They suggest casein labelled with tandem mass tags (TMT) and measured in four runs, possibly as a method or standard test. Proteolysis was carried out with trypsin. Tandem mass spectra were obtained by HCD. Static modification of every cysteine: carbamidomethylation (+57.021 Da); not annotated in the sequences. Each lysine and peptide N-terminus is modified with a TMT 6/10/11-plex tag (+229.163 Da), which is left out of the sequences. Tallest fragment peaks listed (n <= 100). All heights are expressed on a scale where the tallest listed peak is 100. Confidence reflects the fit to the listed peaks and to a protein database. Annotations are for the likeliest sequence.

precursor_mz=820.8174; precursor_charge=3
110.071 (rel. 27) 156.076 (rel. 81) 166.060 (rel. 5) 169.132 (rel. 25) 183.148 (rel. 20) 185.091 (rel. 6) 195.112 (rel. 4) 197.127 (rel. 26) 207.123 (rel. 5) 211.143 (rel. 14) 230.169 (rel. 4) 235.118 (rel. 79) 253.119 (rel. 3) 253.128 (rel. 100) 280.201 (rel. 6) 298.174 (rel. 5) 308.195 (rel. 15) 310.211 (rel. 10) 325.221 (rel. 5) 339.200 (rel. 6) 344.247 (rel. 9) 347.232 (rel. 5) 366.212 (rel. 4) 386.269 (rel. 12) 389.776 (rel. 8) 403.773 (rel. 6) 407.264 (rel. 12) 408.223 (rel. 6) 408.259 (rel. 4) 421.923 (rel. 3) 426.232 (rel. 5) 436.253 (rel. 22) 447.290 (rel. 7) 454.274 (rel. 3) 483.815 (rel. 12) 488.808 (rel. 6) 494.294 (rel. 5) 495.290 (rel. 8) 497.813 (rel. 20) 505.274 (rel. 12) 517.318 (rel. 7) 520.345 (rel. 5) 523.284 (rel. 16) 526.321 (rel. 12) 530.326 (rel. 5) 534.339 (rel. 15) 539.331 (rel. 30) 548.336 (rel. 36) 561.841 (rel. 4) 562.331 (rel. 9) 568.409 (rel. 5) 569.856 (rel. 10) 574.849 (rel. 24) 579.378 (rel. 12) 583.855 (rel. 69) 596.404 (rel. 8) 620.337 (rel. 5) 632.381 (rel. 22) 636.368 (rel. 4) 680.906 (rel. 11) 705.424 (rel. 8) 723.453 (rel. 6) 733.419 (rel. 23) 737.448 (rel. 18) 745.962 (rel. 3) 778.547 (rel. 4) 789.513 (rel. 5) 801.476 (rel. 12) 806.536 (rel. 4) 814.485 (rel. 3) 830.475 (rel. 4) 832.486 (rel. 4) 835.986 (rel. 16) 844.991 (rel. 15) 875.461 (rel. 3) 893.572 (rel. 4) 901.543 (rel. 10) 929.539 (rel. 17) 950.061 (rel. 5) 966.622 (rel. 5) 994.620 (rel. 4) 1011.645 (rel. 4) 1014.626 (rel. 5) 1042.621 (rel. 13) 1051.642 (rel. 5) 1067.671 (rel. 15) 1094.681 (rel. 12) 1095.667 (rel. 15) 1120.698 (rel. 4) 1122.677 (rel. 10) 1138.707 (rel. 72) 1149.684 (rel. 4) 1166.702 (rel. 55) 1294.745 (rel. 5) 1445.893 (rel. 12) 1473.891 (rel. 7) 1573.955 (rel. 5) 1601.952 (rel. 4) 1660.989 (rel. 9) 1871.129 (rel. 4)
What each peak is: 156.076 [y1], 253.128 [y2], 366.212 [y3], 562.331 [y5], 1294.745 [y12], 386.269 [b1], 596.404 [b3], 347.232 [b4 2+], 806.536 [b5], 403.773 [b5 2+], 893.572 [b6], 447.290 [b6 2+], 994.620 [b7], 497.813 [b7 2+], 1095.667 [b8], 548.336 [b8 2+], 1166.702 [b9], 583.855 [b9 2+], 632.381 [b10 2+], 680.906 [b11 2+], 1473.891 [b12], 737.448 [b12 2+], 1601.952 [b13], 801.476 [b13 2+], 844.991 [b14 2+], 950.061 [b16 2+], 235.118 [y2-H2O], 579.378 [b3-NH3], 789.513 [b5-NH3], 488.808 [b7-H2O 2+], 539.331 [b8-H2O 2+], 1149.684 [b9-NH3], 574.849 [b9-H2O 2+], 835.986 [b14-H2O 2+], 568.409 [a3], 778.547 [a5], 966.622 [a7], 1067.671 [a8], 1138.707 [a9], 1445.893 [a12], 1573.955 [a13], 169.132 [PV-CO internal], 183.148 [PI-CO internal], 185.091 [SP internal], 195.112 [PP internal], 197.127 [PV internal], 211.143 [PI internal], 298.174 [PIS internal], 308.195 [PIP internal], 310.211 [LPV internal], 339.200 [PIQ internal], 407.264 [PLPV internal], 426.232 [PIQS internal], 436.253 [PPIQ internal], 520.345 [PLPVI internal], 523.284 [PPIQS internal], 620.337 [PPIQSP internal], 636.368 [PIQSPL internal], 110.071 [H immonium], 230.169 [cleaved tag]
Best hit: RPIPISTTAPPIQSPLPVIPH
Estimated probability: 0.99
PTMs: only the fixed ones
Molecular formula: C112[13C]4H191N28[15N]O29
Calculated mass: 2459.4467 Da
Bonds covered: 17 of 20
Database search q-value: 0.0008
Observed mass: 2459.430 Da
Specificity: one end was not made by the enzyme